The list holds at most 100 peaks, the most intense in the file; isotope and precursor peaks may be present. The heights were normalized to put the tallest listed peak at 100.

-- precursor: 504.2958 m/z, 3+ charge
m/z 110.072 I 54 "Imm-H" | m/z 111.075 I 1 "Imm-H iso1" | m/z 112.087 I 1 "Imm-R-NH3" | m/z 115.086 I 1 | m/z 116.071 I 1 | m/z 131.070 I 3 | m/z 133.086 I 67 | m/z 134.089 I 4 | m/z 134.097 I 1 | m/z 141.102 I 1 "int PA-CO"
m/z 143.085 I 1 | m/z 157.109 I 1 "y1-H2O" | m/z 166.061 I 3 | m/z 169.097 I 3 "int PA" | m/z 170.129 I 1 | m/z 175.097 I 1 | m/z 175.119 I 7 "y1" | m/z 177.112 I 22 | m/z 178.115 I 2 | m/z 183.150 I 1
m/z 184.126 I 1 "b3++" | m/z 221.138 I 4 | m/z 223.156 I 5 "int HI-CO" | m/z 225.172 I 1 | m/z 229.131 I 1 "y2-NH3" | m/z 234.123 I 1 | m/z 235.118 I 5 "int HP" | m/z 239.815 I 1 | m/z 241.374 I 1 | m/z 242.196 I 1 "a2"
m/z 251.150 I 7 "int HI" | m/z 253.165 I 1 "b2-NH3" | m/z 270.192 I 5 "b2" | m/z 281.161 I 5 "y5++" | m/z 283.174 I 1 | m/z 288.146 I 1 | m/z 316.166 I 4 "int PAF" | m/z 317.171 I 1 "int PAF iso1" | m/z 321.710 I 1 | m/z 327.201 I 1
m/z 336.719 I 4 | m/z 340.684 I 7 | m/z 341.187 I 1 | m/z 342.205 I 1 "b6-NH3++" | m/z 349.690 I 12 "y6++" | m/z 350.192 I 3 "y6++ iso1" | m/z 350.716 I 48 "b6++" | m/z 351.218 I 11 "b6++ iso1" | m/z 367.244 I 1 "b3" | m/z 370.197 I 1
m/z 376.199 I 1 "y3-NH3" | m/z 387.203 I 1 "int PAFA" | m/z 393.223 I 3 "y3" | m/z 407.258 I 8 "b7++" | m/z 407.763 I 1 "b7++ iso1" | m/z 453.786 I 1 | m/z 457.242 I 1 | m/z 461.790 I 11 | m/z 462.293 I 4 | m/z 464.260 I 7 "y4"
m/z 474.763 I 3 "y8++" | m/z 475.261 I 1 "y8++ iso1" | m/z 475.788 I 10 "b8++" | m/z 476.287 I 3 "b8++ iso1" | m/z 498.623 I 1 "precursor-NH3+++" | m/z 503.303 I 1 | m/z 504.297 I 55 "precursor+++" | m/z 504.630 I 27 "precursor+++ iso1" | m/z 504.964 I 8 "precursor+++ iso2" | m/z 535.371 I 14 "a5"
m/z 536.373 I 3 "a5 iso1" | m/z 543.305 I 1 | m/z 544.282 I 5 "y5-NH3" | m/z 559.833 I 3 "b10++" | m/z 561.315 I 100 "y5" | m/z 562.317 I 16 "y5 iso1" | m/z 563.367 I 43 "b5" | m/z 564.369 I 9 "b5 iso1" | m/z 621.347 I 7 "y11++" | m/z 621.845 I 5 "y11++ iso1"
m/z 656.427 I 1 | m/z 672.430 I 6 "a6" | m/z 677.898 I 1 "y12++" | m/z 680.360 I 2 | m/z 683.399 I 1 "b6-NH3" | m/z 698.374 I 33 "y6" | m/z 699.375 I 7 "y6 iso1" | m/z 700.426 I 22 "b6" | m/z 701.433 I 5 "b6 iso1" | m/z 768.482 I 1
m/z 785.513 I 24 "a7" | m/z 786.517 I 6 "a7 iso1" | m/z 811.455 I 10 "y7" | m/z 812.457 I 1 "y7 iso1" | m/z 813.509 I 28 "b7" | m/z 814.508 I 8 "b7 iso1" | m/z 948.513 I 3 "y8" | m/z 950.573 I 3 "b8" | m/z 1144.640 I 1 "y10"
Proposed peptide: RLPPVHIHPAFAR
Assignment confidence: confident
Alternative assignments: n/a
Molecular formula: C71H111N23O14 | Monoisotopic mass: 1509.8681 Da | Matched intensity: 82% | Bonds covered: 10 of 12 | Source protein: Forkhead box protein J1 (FOXJ1, Q92949) | Residues: 214-226 | Order not shown by the fragments: P4-V5, F11-A12

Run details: Material from Homo sapiens was analysed. The proteins underwent trypsin digestion. Fragmentation = HCD.